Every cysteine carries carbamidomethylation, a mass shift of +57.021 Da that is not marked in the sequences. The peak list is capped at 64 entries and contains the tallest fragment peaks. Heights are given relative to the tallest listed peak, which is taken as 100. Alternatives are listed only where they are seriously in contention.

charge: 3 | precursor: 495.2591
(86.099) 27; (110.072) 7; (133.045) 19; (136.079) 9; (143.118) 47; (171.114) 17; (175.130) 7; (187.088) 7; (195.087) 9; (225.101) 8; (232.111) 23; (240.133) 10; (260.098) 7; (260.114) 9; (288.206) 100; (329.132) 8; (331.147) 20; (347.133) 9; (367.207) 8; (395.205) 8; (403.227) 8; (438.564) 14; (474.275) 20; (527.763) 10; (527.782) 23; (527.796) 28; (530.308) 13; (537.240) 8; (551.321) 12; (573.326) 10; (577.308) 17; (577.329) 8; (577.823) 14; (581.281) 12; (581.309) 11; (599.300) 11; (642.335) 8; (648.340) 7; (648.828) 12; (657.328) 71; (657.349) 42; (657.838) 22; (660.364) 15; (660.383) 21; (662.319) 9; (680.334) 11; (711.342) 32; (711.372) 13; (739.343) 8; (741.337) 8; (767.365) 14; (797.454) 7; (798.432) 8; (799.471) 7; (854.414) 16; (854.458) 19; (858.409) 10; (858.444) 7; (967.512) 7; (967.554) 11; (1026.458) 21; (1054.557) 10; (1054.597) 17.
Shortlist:
  GICVSLGHSVADLR (confident, 99%)
Mods: only the fixed ones
Mass error: -3.9 ppm
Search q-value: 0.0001
Taxon: Homo sapiens
Precursor neutral mass: 1482.755 Da
Residues whose order the peaks leave open: G1-I2, S5-L6, G7-H8, L13-R14
Fragment ions: 86.099 Imm-L/I, 110.072 Imm-H, 133.045 Imm-C(cam), 143.118 a2, 171.114 b2, 195.087 internal GH, 288.206 y2, 331.147 b3, 395.205 internal SLGH, 403.227 y3, 474.275 y4, 527.782 y10^2, 573.326 y5, 577.329 y11^2, 648.340 y12-H2O^2, 648.828 y12-NH3^2, 657.328 y12^2, 660.364 y6, 854.458 y8, 1054.557 y10

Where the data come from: Biological source: Homo sapiens. The protein sample was treated with trypsin for digestion. Recorded on TripleTOF 5600.